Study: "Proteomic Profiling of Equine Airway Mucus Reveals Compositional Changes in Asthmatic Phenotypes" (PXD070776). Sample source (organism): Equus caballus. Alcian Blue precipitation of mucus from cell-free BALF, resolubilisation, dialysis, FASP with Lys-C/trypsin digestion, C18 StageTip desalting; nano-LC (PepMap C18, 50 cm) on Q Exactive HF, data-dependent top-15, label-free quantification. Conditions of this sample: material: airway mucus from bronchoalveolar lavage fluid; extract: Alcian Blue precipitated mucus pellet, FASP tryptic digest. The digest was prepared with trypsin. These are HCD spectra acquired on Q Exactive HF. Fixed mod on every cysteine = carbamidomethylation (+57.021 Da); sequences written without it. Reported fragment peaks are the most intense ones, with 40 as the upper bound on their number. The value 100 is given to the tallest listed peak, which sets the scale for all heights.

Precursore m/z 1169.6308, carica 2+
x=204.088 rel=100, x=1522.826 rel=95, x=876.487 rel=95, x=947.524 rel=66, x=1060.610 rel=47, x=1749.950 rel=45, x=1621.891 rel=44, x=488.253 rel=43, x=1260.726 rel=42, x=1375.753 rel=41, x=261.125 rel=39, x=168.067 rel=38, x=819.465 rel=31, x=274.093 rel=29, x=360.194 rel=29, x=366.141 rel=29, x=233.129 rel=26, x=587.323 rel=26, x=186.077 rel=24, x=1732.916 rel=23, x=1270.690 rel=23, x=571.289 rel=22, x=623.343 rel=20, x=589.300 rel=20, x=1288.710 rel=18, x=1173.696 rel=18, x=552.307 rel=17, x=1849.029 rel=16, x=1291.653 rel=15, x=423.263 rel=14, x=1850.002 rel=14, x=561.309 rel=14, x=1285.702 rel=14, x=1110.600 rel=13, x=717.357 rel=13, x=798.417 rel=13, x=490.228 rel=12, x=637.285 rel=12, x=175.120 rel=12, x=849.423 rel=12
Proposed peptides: {"GTAPYVQVFDSLLAGPVAEYLK": 0.99}
Modified residues: none; Formula: C110H168N24O32; Theoretical neutral mass: 2337.2256 Da; Mass error: +9.1 ppm; Backbone bonds with an ion: 14 of 21; Precursor neutral mass: 2337.247 Da
Annotated peaks:
1522.826: y14
876.487: y8
947.524: y9
1060.610: y10
1749.950: y16
1621.891: y15
488.253: int. PYVQ
1260.726: y12
1375.753: y13
261.125: int. PY
819.465: y7
360.194: int. PYV
233.129: int. PY-CO
587.323: int. PYVQV
1732.916: y16-NH3
571.289: b6-H2O
623.343: y5
589.300: b6
1173.696: y11
552.307: y4
1849.029: y17
423.263: y3
561.309: a6
717.357: b7
798.417: b8-H2O
490.228: b5